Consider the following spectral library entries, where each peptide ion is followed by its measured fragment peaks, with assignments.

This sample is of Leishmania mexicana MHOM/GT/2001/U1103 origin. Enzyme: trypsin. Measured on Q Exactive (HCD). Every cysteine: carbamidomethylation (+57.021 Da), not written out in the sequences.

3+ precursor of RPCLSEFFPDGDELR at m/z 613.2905
185.092 [7%]  195.089 [9%]  197.128 [12%]  213.087 [7%]  215.139 [11%]  216.098 [13%]  234.144 [12%]  242.150 [8%]  243.133 [11%]  255.145 [21%]
272.172 [13%]  276.148 [7%]  288.203 [23%][y2]  294.156 [11%]  347.230 [10%]  359.205 [8%]  401.190 [9%][y7++]  417.246 [17%][y3]  422.214 [14%]  438.247 [8%]
439.226 [7%]  456.256 [100%]  528.284 [13%]  551.256 [39%]  562.321 [16%]  569.345 [9%]  589.293 [57%][y5]  636.343 [7%]  664.340 [23%]  673.353 [10%]
690.375 [9%]  691.341 [8%]  698.332 [8%]  704.318 [36%][y6]  715.356 [24%][a6]  724.343 [13%]  725.345 [14%][b6-H2O]  726.332 [11%]  743.350 [90%][b6]  765.391 [7%]
776.370 [7%]  793.382 [47%]  801.373 [75%][y7]  803.462 [8%]  837.425 [9%]  838.429 [13%]  845.400 [11%]  847.419 [14%]  852.407 [13%]  852.921 [7%]
861.417 [14%]  862.422 [44%][a7]  879.420 [7%]  890.416 [44%][b7]  896.954 [17%]  903.422 [11%]  906.471 [7%]  928.953 [8%]  932.508 [8%]  965.490 [7%]
966.490 [10%]  1009.491 [29%][a8]  1035.513 [10%]  1037.486 [9%][b8]
How sure: high

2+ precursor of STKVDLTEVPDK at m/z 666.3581
183.150 [9%]  185.092 [3%][int(PD-CO)]  186.124 [2%]  197.128 [3%][int(VP)]  201.124 [6%][int(DL-CO)]  212.139 [3%][int(TK-H2O)]  213.086 [14%][int(PD)]  219.113 [3%]  226.118 [3%]  226.155 [6%]
229.119 [2%][int(DL)]  230.080 [8%]  230.150 [6%][int(TK)]  231.097 [7%][int(TE)]  239.150 [9%]  244.133 [3%][y2-H2O]  244.165 [16%]  248.159 [2%]  255.146 [2%]  256.176 [7%]
262.140 [17%][y2]  299.105 [3%]  299.170 [6%][b3-H2O]  310.141 [2%]  312.155 [6%][int(VPD)]  317.182 [6%][b3]  330.165 [6%][int(DLT)]  341.182 [7%][y3-H2O]  341.219 [2%]  343.198 [2%][int(KVD)]
359.027 [3%]  359.192 [100%][y3]  383.192 [6%]  388.258 [2%][a4]  398.239 [9%][b4-H2O]  416.252 [14%][b4]  441.197 [13%][int(EVPD)]  458.261 [14%][y4]  459.207 [10%][int(DLTE)]  513.255 [2%]
530.279 [3%]  531.279 [3%][b5]  534.272 [3%]  540.269 [7%]  558.276 [10%]  572.311 [2%][y10++]  587.300 [6%][y5]  626.344 [2%][b6-H2O]  635.318 [3%]  638.363 [37%]
688.349 [10%][y6]  694.335 [2%]  736.364 [8%]  739.432 [2%]  790.336 [3%]  801.428 [3%][y7]  874.449 [6%][b8]  896.388 [3%]  904.373 [3%]  916.463 [15%][y8]
941.407 [3%]  942.395 [2%]  1015.520 [12%][y9]  1170.553 [2%]
How sure: high